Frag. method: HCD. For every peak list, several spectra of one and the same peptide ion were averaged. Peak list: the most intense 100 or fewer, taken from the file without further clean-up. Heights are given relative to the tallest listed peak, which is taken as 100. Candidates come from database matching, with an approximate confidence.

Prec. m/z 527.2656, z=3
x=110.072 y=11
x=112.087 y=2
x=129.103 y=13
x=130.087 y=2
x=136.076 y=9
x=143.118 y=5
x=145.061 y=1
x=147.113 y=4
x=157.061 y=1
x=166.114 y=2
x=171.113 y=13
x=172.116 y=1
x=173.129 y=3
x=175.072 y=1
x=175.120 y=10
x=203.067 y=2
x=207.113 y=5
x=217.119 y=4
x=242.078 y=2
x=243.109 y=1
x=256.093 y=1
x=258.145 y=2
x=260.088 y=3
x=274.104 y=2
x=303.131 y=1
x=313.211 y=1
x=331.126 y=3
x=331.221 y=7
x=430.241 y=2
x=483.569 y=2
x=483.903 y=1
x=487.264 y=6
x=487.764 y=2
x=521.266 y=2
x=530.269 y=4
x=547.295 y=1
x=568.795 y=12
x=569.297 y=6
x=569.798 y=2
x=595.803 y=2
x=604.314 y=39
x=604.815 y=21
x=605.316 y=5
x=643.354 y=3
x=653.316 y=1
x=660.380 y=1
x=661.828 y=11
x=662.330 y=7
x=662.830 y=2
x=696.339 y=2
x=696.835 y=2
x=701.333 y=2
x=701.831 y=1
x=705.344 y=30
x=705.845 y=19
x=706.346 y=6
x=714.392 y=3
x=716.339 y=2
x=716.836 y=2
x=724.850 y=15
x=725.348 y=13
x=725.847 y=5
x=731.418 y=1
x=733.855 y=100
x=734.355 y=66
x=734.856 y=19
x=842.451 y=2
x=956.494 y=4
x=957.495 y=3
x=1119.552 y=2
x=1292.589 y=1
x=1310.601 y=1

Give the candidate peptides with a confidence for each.
IGSDAYNQALSERR
Posterior probability: 0.99

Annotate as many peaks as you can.
112.087 Imm-R-17, 136.076 Imm-Y, 143.118 a2, 145.061 int. GS, 166.114 y2^2, 171.113 b2, 172.116 b2 isotope, 175.072 int. SD-28, 175.120 y1, 203.067 int. SD, 242.078 int. GSD-18, 243.109 int. NQ, 256.093 int. SDA-18, 258.145 b3, 260.088 int. GSD, 274.104 int. SDA, 313.211 y2-18, 331.126 int. GSDA, 331.221 y2, 430.241 y7^2, 487.264 y8^2, 487.764 y8^2 isotope, 521.266 p-18^3, 530.269 y4-17, 547.295 y4, 568.795 y9^2, 569.297 y9^2 isotope, 569.798 y9^2 2nd isotope, 595.803 y10-17^2, 604.314 y10^2, 604.815 y10^2 isotope, 605.316 y10^2 2nd isotope, 643.354 y5-17, 653.316 y11-17^2, 660.380 y5, 661.828 y11^2, 662.330 y11^2 isotope, 662.830 y11^2 2nd isotope, 696.339 y12-18^2, 696.835 y12-18^2 isotope, 705.344 y12^2, 705.845 y12^2 isotope, 706.346 y12^2 2nd isotope, 714.392 y6-17, 724.850 y13-18^2, 725.348 y13-18^2 isotope, 725.847 y13-18^2 2nd isotope, 731.418 y6, 733.855 y13^2, 734.355 y13^2 isotope, 734.856 y13^2 2nd isotope, 842.451 y7-17, 956.494 y8-17, 957.495 y8-17 isotope, 1119.552 y9-17